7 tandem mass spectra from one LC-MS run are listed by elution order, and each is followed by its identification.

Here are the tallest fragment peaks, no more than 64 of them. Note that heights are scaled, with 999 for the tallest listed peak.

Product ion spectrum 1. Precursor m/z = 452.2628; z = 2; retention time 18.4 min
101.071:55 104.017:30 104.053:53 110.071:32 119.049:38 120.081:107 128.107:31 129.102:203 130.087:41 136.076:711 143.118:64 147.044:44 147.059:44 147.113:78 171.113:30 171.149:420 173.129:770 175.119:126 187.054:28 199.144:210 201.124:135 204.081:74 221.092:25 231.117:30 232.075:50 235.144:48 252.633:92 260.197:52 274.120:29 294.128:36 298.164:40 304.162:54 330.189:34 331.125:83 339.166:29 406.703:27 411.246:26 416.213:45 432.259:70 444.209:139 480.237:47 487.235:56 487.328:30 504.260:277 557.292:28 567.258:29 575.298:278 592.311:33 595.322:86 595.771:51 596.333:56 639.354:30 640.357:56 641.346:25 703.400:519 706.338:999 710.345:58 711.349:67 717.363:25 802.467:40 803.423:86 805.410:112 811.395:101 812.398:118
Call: TVSENLIK [99%]
Interpreted peaks: 173.129: a2, 703.400: y6, 129.102: y1-H2O, 444.209: int SENL, 201.124: b2, 331.125: int SEN, 147.113: y1, 260.197: y2, 130.087: y1-NH3, 802.467: y7, 487.328: y4
Likely interfering peptide: VVMAPMTR/2 at m/z 452.74, with 175.119: y1, 199.144: b2, 504.260: y4, 575.298: y5, 706.338: y6, 805.410: y7

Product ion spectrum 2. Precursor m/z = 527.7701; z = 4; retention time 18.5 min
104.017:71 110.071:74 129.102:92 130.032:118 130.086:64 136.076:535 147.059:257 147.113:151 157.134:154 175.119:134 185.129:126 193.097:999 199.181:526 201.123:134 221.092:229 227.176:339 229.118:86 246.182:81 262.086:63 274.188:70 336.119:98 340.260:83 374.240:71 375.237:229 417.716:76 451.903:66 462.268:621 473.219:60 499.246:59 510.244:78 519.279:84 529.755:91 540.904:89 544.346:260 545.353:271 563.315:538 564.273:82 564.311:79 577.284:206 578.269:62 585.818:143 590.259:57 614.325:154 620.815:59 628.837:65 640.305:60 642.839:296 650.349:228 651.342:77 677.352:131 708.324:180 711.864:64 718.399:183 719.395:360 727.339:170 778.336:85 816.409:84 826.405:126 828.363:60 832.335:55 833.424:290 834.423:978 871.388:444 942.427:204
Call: LLILHADHEQNC[+71.0371]STSTVR [90%]
Interpreted peaks: 462.268: y4, 563.315: y5, 199.181: a2, 227.176: b2, 642.839: b11 2+, 375.237: y3, 650.349: y6, 585.818: b10 2+, 175.119: y1, 340.260: b3, 110.071: imm(H), 274.188: y2, 828.363: y14 2+

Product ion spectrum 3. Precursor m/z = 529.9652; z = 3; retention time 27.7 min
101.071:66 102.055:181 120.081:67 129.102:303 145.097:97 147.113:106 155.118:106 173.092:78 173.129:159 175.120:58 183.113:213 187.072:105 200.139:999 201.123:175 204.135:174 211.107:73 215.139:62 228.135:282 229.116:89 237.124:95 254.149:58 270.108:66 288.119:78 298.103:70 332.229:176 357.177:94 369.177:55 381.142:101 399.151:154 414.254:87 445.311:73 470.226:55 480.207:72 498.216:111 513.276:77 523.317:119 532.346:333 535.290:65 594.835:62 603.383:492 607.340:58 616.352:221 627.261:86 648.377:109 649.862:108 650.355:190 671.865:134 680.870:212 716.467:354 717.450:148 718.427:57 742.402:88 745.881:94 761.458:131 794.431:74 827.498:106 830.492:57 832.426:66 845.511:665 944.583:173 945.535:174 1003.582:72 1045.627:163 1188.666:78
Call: ATVQGQELLLEMKK [90%]
Interpreted peaks: 129.102: y1-H2O, 650.355: y11-NH3 2+, 102.055: imm(E), 761.458: y6, 648.377: y5, 649.862: y11-H2O 2+, 147.113: y1, 145.097: a2, 1188.666: y10, 173.092: b2, 1003.582: y8, 101.071: imm(Q), 535.290: y4, 594.835: y10 2+, 254.149: b3-H2O
Likely interfering peptide: NLEGETVELASLKGK/3 at m/z 529.96, with 204.135: y2, 228.135: b2, 332.229: y3, 357.177: b3, 445.311: y4, 532.346: y5, 603.383: y6, 716.467: y7, 845.511: y8, 944.583: y9, 1045.627: y10

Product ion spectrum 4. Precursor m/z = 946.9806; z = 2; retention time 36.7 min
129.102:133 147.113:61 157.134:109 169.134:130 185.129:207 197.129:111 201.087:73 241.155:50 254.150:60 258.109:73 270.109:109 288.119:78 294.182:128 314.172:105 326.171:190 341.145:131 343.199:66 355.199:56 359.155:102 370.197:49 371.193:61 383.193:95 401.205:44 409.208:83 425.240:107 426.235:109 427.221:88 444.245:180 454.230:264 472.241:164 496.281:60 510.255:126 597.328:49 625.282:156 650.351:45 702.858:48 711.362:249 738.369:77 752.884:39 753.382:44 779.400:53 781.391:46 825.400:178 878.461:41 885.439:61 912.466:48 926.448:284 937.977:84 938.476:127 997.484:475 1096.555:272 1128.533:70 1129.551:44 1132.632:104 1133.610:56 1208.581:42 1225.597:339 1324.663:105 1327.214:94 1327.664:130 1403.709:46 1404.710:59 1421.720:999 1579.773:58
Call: LAEGTPVEVATSIDTDFK [99%]
Interpreted peaks: 1421.720: y13, 997.484: y9, 1225.597: y11, 926.448: y8, 1096.555: y10, 454.230: b5-H2O, 711.362: y13 2+, 185.129: b2, 326.171: int PVE, 444.245: a5, 825.400: y7, 472.241: b5, 625.282: y5, 129.102: y1-H2O, 169.134: int PV-CO, 294.182: y2, 938.476: precursor-H2O 2+ isotope, 510.255: y4, 197.129: int PV, 157.134: a2, 270.109: int EGT-H2O, 425.240: int PVEV, 1324.663: y12, 314.172: b3, 359.155: int AEGT, 427.221: int TPVE, 937.977: precursor-H2O 2+, 409.208: y3, 288.119: int EGT, 738.369: y6, 201.087: int AE, 258.109: int AEG, 343.199: a4, 147.113: y1, 371.193: b4, 1404.710: y13-H2O isotope, 1579.773: y15, 355.199: int GTPV, 779.400: b8-H2O, 597.328: int PVEVAT, 1403.709: y13-H2O, 781.391: y15-H2O 2+, 650.351: b7-H2O, 753.382: y14-H2O 2+ isotope, 401.205: int EVAT, 878.461: b9-H2O, 752.884: y14-H2O 2+

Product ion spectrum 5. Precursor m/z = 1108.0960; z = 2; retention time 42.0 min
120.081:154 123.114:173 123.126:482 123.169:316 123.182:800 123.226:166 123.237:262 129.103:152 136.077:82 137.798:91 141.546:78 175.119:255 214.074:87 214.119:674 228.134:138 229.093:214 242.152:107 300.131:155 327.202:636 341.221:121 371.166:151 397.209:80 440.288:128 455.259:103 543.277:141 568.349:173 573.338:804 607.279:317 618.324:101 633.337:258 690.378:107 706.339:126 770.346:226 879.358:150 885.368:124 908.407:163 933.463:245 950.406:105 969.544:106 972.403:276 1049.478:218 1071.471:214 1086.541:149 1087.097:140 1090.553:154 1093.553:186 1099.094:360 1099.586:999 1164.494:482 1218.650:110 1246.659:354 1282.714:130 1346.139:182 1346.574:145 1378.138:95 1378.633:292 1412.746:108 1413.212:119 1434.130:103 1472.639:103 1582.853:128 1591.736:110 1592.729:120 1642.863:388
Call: RFSIEGNESLIPALDAVVER [90%]
Interpreted peaks: 1099.586: precursor-NH3 2+, 573.338: y5, 1642.863: b15, 1099.094: precursor-H2O 2+, 1246.659: b11, 633.337: b5, 175.119: y1, 933.463: b8, 120.081: imm(F), 1582.853: y15, 1218.650: a11, 969.544: y9, 397.209: int PALD

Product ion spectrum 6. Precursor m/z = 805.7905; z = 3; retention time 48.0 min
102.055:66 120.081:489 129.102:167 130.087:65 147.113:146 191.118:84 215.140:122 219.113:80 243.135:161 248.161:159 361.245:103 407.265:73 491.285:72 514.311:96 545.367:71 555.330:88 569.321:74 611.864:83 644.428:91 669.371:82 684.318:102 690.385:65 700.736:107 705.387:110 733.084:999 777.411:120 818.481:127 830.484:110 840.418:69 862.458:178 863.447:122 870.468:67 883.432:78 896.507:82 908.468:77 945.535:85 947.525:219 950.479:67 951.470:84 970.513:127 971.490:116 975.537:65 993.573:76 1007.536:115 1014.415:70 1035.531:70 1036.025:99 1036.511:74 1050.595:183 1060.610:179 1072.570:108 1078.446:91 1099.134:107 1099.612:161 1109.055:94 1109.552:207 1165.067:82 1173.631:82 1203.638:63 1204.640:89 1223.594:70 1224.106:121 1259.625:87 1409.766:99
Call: FAPPLVMTKEQLLEC[+71.0371]VAIITK [90%]
Interpreted peaks: 733.084: y19 3+, 120.081: imm(F), 947.525: y8, 1050.595: y18 2+, 1060.610: y9, 129.102: y1-H2O, 248.161: y2, 147.113: y1, 818.481: y7, 700.736: y18 3+, 361.245: y3, 945.535: y16 2+, 191.118: a2, 669.371: b12-H2O 2+, 219.113: b2, 407.265: int PPLV, 545.367: y5, 102.055: imm(E), 130.087: y1-NH3

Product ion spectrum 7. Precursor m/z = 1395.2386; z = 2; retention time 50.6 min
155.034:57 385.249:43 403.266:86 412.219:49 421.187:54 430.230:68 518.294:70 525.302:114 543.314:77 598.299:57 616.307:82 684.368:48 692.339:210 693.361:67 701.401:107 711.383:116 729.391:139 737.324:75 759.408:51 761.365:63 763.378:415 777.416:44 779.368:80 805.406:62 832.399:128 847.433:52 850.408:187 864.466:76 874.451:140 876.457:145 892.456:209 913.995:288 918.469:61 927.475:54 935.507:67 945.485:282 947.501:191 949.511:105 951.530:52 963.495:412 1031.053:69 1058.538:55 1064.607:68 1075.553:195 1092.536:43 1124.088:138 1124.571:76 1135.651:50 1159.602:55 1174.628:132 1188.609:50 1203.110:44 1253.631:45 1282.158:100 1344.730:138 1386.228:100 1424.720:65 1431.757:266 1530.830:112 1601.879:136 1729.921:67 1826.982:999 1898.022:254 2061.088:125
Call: LLGTSAWYAPGAAVSGLVQAIAC[+71.0371]DQKK [90%]
Interpreted peaks: 1826.982: y18, 763.378: y6, 963.495: b9, 913.995: y18 2+, 945.485: b9-H2O, 1431.757: y13, 1898.022: y19, 692.339: y5, 892.456: b8, 1075.553: y9, 947.501: y8, 876.457: y7, 874.451: b8-H2O, 729.391: b7, 1344.730: y12, 1124.088: y21 2+, 1601.879: y15, 1174.628: y10, 2061.088: y20, 711.383: b7-H2O, 525.302: b6-H2O, 1530.830: y14, 701.401: a7, 949.511: y19 2+, 1386.228: precursor-H2O 2+, 1282.158: y25 2+, 403.266: y3, 543.314: b6, 864.466: a8, 518.294: y4, 1031.053: y20 2+, 1729.921: y17, 1058.538: y9-NH3, 1159.602: y22 2+, 421.187: int AWY, 1188.609: b12, 1253.631: y24 2+, 1203.110: y23 2+, 385.249: b4

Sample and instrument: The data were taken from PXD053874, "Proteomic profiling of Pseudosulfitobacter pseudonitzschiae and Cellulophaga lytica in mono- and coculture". Species in the dataset: Cellulophaga lytica and Pseudosulfitobacter pseudonitzschiae. Sample conditions: material: cells from agar colonies; medium: RMAR agar (1.2% agar). Digested with trypsin. Which instrument and fragmentation? Orbitrap Exploris 480 and HCD.